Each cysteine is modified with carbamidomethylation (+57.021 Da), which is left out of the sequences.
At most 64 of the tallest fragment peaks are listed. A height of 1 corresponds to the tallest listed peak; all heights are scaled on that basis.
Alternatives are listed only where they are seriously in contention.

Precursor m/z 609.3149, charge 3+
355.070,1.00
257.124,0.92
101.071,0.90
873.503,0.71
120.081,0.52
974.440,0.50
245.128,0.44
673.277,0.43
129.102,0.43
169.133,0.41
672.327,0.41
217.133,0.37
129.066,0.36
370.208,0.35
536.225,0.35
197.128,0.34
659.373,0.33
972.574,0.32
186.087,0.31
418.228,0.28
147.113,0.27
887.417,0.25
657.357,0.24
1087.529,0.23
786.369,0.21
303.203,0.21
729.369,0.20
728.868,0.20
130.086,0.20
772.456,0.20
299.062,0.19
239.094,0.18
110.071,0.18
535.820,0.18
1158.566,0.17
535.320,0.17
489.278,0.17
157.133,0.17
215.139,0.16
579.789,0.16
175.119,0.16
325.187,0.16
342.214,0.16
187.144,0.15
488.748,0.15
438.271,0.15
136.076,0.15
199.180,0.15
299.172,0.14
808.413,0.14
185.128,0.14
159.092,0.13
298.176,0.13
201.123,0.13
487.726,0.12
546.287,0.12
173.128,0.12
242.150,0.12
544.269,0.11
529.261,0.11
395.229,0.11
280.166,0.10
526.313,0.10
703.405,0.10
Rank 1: GAQLLGQALSTLHSCNR (0.99)
PTMs: only the fixed ones
Calculated mass: 1824.9265 Da
Intensity explained: 39%
Protein match: Leucine-rich repeat-containing protein 71 (LRRC71, Q8N4P6)
Location: 236-252
Organism: Homo sapiens
Ions assigned:
355.070,1.00 <?>
257.124,0.92 <b3>
101.071,0.90 <a2>
873.503,0.71 <?>
120.081,0.52 <?>
974.440,0.50 <y8>
245.128,0.44 <?>
673.277,0.43 <y5>
129.102,0.43 <?>
169.133,0.41 <?>
672.327,0.41 <y12(2+)>
217.133,0.37 <?>
129.066,0.36 <b2>
370.208,0.35 <b4>
536.225,0.35 <y4>
197.128,0.34 <?>
659.373,0.33 <?>
972.574,0.32 <?>
186.087,0.31 <?>
418.228,0.28 <?>
147.113,0.27 <?>
887.417,0.25 <y7>
657.357,0.24 <?>
1087.529,0.23 <y9>
786.369,0.21 <y6>
303.203,0.21 <?>
729.369,0.20 <y13(2+) iso1>
728.868,0.20 <y13(2+)>
130.086,0.20 <?>
772.456,0.20 <?>
299.062,0.19 <?>
239.094,0.18 <?>
110.071,0.18 <H immonium>
535.820,0.18 <?>
1158.566,0.17 <y10>
535.320,0.17 <?>
489.278,0.17 <?>
157.133,0.17 <?>
215.139,0.16 <?>
579.789,0.16 <y10(2+)>
175.119,0.16 <y1>
325.187,0.16 <?>
342.214,0.16 <a4>
187.144,0.15 <?>
488.748,0.15 <?>
438.271,0.15 <?>
136.076,0.15 <?>
199.180,0.15 <?>
299.172,0.14 <internal-LGQ>
808.413,0.14 <?>
185.128,0.14 <?>
159.092,0.13 <?>
298.176,0.13 <?>
201.123,0.13 <?>
487.726,0.12 <y8(2+)>
546.287,0.12 <?>
173.128,0.12 <?>
242.150,0.12 <?>
544.269,0.11 <y9(2+)>
529.261,0.11 <?>
395.229,0.11 <?>
280.166,0.10 <?>
526.313,0.10 <?>
703.405,0.10 <?>

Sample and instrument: Taxon: Homo sapiens. Experimental condition: material: ejaculated spermatozoa. Protein cleavage by trypsin. MS2 fragmentation method: HCD.